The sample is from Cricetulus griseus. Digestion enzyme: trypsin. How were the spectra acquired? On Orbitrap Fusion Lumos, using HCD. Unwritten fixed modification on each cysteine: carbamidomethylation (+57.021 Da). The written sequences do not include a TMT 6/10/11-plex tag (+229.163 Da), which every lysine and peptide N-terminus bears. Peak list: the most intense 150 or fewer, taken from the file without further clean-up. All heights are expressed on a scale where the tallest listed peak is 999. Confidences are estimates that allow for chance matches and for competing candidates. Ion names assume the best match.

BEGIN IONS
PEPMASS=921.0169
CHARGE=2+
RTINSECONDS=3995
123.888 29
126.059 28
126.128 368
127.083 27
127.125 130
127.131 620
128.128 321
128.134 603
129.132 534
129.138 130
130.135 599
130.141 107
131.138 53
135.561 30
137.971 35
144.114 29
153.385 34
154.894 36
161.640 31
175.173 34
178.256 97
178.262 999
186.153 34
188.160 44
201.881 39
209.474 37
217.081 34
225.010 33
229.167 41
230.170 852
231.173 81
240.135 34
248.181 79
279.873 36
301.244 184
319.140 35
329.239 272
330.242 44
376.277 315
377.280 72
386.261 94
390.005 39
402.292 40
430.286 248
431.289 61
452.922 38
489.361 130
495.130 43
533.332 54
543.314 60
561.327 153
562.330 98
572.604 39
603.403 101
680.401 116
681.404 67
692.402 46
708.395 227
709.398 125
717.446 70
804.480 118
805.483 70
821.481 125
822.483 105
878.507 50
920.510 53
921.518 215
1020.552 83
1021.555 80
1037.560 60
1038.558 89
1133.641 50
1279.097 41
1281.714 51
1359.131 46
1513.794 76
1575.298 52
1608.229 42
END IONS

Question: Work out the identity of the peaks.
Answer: 230.170: tag ion, 127.131: reporter ion, 128.134: reporter ion, 130.135: reporter ion, 129.132: reporter ion, 126.128: reporter ion, 128.128: reporter ion, 376.277: y1, 329.239: b1, 430.286: b2, 708.395: b4, 301.244: a1, 561.327: b3, 127.125: reporter ion, 129.138: reporter ion, 489.361: y2, 821.481: b5, 709.398: b4 M+1, 804.480: y5, 680.401: a4, 130.141: reporter ion, 822.483: b5 M+1, 603.403: y3, 562.330: b3 M+1, 1020.552: y7, 231.173: tag ion M+1, 1021.555: y7 M+1, 377.280: y1 M+1, 717.446: y4, 805.483: y5 M+1, 681.404: a4 M+1, 431.289: b2 M+1, 1037.560: b7, 543.314: b3-H2O, 533.332: a3, 131.138: reporter ion, 1133.641: y8, 330.242: b1 M+1, 402.292: a2

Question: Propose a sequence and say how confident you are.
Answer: VTMFLTDSNNIK
Probability correct: 0.99
Close rivals: none in contention

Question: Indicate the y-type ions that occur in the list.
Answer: y1, y2, y3, y4, y5, y7 and y8.